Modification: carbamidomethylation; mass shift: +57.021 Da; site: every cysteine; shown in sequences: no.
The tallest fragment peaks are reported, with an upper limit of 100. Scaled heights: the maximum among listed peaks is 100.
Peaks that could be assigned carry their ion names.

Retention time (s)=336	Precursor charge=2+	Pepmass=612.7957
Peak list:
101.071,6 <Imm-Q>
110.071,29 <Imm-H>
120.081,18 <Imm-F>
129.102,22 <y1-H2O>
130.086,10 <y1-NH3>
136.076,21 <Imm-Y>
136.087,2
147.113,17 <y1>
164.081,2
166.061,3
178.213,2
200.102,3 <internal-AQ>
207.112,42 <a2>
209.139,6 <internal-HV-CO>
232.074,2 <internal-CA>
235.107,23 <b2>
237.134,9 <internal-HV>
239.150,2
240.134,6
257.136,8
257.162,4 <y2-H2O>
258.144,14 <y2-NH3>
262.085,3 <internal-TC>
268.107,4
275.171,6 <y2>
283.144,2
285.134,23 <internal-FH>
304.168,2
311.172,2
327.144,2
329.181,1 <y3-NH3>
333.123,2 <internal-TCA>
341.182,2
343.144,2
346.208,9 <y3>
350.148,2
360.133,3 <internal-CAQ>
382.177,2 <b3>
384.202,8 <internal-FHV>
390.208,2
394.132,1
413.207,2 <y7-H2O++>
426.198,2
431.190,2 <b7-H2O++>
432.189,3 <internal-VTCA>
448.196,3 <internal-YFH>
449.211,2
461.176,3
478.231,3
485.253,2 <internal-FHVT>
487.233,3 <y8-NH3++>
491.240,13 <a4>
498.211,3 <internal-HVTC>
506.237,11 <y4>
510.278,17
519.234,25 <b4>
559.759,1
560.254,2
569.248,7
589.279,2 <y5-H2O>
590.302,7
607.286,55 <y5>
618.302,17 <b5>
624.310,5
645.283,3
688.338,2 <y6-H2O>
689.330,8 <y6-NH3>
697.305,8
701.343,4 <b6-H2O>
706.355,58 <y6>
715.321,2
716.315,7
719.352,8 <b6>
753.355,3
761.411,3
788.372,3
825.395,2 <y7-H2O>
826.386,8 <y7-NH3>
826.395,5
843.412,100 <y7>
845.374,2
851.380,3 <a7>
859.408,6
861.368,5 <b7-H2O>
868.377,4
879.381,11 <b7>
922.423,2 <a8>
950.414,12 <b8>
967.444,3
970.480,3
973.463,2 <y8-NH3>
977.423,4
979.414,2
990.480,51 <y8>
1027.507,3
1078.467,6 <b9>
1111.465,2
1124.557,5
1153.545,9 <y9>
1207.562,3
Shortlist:
1. AYFHVTCAQK, probability 0.99
Precursor mass error: +0.9 ppm; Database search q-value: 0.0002; Neutral mass: 1223.577 Da; Order not shown by the fragments: none

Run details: Cleaved with trypsin. Run on Orbitrap Fusion Lumos.